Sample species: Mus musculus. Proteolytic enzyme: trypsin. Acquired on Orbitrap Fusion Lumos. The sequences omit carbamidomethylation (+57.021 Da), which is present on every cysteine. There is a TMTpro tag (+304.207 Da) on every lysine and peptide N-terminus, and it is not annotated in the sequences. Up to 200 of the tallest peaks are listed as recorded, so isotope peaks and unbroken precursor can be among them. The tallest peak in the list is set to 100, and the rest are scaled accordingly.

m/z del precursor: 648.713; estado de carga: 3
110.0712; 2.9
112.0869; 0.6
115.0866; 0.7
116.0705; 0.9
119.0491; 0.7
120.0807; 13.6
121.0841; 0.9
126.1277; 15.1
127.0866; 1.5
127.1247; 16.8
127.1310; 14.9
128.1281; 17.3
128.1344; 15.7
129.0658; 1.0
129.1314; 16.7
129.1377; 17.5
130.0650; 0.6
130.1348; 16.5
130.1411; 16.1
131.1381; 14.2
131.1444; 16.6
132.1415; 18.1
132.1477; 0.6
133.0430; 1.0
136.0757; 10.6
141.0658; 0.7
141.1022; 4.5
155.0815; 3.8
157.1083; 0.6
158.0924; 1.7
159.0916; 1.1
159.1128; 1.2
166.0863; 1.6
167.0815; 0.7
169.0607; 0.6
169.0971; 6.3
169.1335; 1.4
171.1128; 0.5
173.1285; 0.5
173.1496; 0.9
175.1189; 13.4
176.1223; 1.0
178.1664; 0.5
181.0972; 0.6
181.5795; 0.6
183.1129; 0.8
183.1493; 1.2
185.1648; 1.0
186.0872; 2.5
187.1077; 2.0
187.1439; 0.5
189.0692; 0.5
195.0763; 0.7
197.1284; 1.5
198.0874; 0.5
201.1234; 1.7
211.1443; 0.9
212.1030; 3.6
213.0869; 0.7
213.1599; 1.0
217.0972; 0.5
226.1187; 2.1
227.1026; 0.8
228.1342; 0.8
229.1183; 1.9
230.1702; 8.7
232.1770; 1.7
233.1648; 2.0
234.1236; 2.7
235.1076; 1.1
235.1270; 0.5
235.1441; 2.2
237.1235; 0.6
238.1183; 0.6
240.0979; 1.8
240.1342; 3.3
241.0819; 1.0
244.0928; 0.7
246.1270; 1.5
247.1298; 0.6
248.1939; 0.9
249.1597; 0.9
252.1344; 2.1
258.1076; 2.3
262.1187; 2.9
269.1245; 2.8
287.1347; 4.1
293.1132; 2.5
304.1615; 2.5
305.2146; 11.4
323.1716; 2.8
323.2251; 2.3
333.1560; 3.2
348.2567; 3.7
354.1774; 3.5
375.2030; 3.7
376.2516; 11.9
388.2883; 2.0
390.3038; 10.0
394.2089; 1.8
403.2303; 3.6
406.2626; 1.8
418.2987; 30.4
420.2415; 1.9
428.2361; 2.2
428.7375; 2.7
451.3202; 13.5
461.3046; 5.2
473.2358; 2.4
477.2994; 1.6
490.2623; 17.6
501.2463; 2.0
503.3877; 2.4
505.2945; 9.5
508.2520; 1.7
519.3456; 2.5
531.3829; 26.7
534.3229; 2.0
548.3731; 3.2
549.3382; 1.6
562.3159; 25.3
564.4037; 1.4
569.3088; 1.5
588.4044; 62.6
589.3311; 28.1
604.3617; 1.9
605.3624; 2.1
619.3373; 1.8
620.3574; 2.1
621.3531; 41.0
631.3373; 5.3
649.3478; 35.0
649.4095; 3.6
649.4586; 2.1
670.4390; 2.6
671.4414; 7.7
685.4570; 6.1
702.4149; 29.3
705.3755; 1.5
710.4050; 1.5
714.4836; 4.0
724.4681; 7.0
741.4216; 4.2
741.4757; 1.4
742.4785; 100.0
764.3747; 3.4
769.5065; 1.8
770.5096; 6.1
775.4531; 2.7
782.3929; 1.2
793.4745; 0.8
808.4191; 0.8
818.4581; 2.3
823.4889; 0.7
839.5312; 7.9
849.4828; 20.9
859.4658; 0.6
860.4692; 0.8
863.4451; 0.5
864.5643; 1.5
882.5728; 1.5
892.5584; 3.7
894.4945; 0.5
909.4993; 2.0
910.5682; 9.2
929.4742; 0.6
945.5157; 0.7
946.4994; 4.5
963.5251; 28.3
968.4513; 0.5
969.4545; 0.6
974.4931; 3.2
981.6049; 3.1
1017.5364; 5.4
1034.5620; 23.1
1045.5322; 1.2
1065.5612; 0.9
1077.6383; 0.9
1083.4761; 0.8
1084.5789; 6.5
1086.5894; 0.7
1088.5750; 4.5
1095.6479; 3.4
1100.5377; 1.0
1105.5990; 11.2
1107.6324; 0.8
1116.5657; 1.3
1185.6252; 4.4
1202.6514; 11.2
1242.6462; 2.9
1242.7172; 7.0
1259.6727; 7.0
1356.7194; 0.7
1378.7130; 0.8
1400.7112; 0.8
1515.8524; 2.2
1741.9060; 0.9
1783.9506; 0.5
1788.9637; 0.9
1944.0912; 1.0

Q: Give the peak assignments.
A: y1 +R at 175.12 | y2 +E at 304.16 | y3 +V at 403.23 | y4 +S at 490.26 | y5 +V at 589.33 | y6 +L at 702.41 | y7 +F at 849.48 | y8 +N at 963.53 | y9 +A at 1034.56 | y10 +A at 1105.60 | y11 +P at 1202.65 | y12 +G at 1259.67 | y13 +P at 1356.72 | b1 +L at 418.30 | b2 +L at 531.38 | b3 +G at 588.40 | b4 +P at 685.46 | b5 +G at 742.48 | b6 +P at 839.53 | b7 +A at 910.57 | b8 +A at 981.60 | b9 +N at 1095.65 | b10 +F at 1242.72 | y1-H2O at 157.11 | y1-NH3 at 158.09 | y2-NH3 at 287.13 | y4-NH3 at 473.24 | y4-NH3^2 at 237.12 | y8-H2O at 945.52 | y8-NH3 at 946.50 | y9-NH3 at 1017.54 | y10-NH3 at 1088.58 | y11-NH3 at 1185.63 | y12-NH3 at 1242.65 | b5-H2O at 724.47 | b7-H2O at 892.56 | b9-H2O at 1077.64 | a1 at 390.30 | a2 at 503.39 | a5 at 714.48 | a7 at 882.57 | int. GP-CO at 127.09 | int. PA-CO at 141.10 | int. GP at 155.08 | int. VS-CO at 159.11 | int. PA at 169.10 | int. LG at 171.11 | int. LV-CO at 185.16 | int. AN at 186.09 | int. VS at 187.11 | int. VE-CO at 201.12 | int. GPG at 212.10 | int. LV at 213.16 | int. GPA at 226.12 | int. VE at 229.12 | int. NF-CO at 234.12 | int. PAA at 240.13 | int. PGP at 252.13 | int. NF at 262.12 | int. PGPA at 323.17 | int. ANF at 333.16 | int. PAAN at 354.18 | int. NFL at 375.20 | int. PGPAA at 394.21 | int. PAANF at 501.25 | int. PGPAAN at 508.25 | immonium R-NH3 at 112.09 | immonium F at 120.08 | cleaved tag at 305.21 | tag reporter at 126.13 | tag reporter at 127.12 | tag reporter at 127.13 | tag reporter at 128.13 | tag reporter at 128.13 | tag reporter at 129.13 | tag reporter at 129.14 | tag reporter at 130.13 | tag reporter at 130.14 | tag reporter at 131.14 | tag reporter at 131.14 | tag reporter at 132.14 | tag reporter at 132.15 | immonium F 13C at 121.08 | y1 13C at 176.12 | int. NF-CO 13C at 235.13

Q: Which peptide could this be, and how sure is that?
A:
* LLGPGPAANFLVSVER (confident, 99%)

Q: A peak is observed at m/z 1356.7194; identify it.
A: Ion: y13. m/z: 1356.7194. Corresponds to the last 13 residues (PGPAANFLVSVER), charge 1+.

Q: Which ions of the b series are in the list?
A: b1, b2, b3, b4, b5, b6, b7, b8, b9 and b10.

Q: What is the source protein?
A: Alpha-N-acetylglucosaminidase (Naglu, O88325), residues 37 to 52.